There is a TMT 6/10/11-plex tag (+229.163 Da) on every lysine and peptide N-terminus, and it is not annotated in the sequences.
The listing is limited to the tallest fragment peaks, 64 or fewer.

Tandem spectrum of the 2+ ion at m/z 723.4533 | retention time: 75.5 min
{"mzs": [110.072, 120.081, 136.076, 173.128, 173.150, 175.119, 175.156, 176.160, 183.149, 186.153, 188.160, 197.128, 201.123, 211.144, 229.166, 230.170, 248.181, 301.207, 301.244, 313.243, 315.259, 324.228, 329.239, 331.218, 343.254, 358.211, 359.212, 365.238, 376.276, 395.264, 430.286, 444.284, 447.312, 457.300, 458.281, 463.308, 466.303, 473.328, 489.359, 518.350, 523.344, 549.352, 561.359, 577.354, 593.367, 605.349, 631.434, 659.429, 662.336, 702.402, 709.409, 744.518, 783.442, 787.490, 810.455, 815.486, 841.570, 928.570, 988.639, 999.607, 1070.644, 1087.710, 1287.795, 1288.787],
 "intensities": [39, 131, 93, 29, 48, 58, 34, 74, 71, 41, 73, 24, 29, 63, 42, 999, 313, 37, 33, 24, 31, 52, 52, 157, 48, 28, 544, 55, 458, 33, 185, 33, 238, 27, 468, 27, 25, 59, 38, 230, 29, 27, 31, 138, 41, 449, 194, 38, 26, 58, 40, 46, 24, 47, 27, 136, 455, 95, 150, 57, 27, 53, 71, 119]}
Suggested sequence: EVFPILAAK (0.99)
Modifications: only the fixed ones
Chemical formula: C64[13C]8H118N12[15N]2O16
Mass error: -9.6 ppm
Explained intensity: 75%
Cleavages seen: 8 of 8
Protein match: Programmed cell death 6-interacting protein (PDCD6IP, A0A3Q2HWB5)
Residues: 240-248
Observed mass: 1444.892 Da
Order taken from the database: none
Annotation: y1 376.276, y2 447.312, y3 518.350, y4 631.434, y5 744.518, y6 841.570, y7 988.639, y8 1087.710, b1 359.212, b2 458.281, b3 605.349, b4 702.402, b5 815.486, b6 928.570, b7 999.607, b8 1070.644, a1 331.218, a2 430.286, a3 577.354, a5 787.490, int. PI-CO 183.149, int. PI 211.144, int. PIL 324.228, int. FPI 358.211, int. PILA 395.264, int. PILAA 466.303, imm F 120.081, tag ion 230.170

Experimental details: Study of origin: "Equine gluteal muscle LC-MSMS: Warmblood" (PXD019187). The biological material was derived from Equus caballus. The study asks which molecular changes drive myofibrillar myopathy (MFM) in Warmblood horses. Gluteus medius biopsies from 5 MFM and 4 control Warmblood horses were profiled by TMT10 quantitative proteomics alongside a separate mRNA-seq dataset. The sample: strain: Warmblood; material: gluteus medius muscle; mixed groups: myofibrillar myopathy and control horses in one TMT10 set; extract: RIPA buffer protein extract, tryptic peptides. Protein cleavage by trypsin. Spectra from Q Exactive HF.